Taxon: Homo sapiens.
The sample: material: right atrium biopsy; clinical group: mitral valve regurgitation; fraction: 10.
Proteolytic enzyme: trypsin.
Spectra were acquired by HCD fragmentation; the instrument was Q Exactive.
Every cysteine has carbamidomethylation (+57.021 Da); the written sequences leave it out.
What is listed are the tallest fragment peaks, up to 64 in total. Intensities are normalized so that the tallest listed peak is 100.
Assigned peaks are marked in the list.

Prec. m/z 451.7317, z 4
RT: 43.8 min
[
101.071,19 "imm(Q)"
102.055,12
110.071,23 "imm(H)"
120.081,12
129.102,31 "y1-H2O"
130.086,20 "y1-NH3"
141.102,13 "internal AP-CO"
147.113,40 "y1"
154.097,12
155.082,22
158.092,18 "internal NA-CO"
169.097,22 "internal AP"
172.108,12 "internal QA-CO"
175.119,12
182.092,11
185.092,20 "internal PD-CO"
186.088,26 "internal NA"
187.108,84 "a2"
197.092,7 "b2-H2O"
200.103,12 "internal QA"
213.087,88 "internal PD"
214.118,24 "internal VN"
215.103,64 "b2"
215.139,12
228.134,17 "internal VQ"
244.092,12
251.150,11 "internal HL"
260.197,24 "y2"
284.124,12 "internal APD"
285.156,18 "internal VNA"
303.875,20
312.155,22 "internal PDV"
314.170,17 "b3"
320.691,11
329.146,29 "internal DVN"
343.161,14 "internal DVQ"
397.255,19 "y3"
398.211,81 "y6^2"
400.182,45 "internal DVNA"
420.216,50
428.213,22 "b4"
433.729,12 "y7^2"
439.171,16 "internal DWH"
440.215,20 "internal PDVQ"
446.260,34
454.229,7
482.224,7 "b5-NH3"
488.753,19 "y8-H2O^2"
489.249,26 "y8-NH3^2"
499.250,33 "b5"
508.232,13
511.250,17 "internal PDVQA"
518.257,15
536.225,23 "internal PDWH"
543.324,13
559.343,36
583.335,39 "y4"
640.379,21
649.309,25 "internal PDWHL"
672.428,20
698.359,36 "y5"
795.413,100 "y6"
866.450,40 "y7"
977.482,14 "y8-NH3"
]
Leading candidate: VDVNAPDVQAPDWHLK [almost certain]
Modified residues: none; Molecular formula: C81H122N22O25; Theoretical neutral mass: 1802.8951 Da; Error: +1.4 ppm; Matched intensity: 79%; Cleavages seen: 11 of 15; Protein: Neuroblast differentiation-associated protein AHNAK (AHNAK, Q09666); Species: Homo sapiens